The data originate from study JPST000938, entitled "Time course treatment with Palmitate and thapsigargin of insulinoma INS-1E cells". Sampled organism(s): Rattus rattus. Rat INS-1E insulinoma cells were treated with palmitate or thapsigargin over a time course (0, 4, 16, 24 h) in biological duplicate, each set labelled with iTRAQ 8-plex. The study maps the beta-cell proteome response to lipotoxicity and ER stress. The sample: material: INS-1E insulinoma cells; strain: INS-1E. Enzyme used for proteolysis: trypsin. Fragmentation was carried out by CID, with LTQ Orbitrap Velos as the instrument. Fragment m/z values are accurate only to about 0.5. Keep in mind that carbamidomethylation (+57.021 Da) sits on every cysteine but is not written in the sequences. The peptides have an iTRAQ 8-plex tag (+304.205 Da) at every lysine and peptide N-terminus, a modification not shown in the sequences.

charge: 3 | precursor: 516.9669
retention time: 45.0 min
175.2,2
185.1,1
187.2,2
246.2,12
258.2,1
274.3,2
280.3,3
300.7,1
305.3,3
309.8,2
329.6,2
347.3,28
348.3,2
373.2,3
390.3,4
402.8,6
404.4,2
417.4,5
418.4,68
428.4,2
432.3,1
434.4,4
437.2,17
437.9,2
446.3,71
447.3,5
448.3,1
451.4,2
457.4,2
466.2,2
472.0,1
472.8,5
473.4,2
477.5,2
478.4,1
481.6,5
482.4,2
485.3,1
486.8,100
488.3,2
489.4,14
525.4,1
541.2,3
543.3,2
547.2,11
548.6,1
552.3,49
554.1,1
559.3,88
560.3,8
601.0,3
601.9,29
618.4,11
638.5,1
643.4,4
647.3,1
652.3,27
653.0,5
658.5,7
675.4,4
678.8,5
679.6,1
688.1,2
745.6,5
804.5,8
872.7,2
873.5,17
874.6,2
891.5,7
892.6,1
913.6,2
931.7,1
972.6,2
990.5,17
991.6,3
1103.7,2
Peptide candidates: {"EIAGESVLVTAR": 0.99}
Formula: C60[13C]7H117N18[15N]O22 | Monoisotopic mass: 1547.8826 Da | Intensity explained: 75% | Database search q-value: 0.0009 | Precursor neutral mass: 1547.879 Da | Order not fixed by the main ion series: none
Fragment assignments: 175.2 y1; 246.2 y2; 347.3 y3; 446.3 y4; 559.3 y5; 280.3 y5++; 658.5 y6; 745.6 y7; 373.2 y7++; 434.4 b1; 547.2 b2; 618.4 b3; 675.4 b4; 804.5 b5; 891.5 b6; 990.5 b7; 552.3 b8++; 601.9 b9++; 652.3 b10++; 913.6 y9-H2O; 457.4 y9-H2O++; 873.5 b6-H2O; 437.2 b6-H2O++; 972.6 b7-H2O; 486.8 b7-H2O++; 643.4 b10-H2O++; 447.3 y4 13C; 560.3 y5 13C; 892.6 b6 13C; 991.6 b7 13C